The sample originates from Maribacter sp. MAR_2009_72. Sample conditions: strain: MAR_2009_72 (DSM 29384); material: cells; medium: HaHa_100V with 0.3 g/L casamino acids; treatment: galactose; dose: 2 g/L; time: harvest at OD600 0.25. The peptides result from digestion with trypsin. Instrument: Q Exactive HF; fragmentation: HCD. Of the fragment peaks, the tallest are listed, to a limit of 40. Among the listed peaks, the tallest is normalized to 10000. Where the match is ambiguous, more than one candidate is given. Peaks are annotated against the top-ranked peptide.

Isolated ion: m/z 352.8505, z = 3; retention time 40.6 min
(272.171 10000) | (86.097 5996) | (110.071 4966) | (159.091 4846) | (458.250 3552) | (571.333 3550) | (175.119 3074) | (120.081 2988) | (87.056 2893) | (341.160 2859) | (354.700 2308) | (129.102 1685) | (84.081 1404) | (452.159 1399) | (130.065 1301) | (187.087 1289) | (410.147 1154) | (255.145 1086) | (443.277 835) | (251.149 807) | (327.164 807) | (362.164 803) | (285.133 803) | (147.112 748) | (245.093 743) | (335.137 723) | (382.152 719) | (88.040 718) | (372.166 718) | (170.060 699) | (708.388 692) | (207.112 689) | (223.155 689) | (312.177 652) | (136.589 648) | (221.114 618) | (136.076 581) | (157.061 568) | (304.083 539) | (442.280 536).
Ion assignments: 175.119 is y1 +R | 272.171 is y2 +P | 136.589 is y2 2+ | 458.250 is y3 +W | 571.333 is y4 +I | 708.388 is y5 +H | 354.700 is y5 2+ | 255.145 is y2-NH3 | 221.114 is y3-NH3 2+ | 87.056 is a1 | 223.155 is internal HI-CO | 251.149 is internal HI | 285.133 is internal FH | 372.166 is internal SFH | 86.097 is immonium L/I | 110.071 is immonium H | 120.081 is immonium F | 159.091 is immonium W
Suggested sequence: NSFHIWPR 99%
Mods: none
Chemical formula: C50H69N15O11
Calculated mass: 1055.5301 Da
Error: -0.4 ppm
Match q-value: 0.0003
Protein: Kynurenine 3-monooxygenase (kmo, A0ABU7IX67)
Location: 208-215
Observed mass: 1055.530 Da
Order not shown by the fragments: N1-F3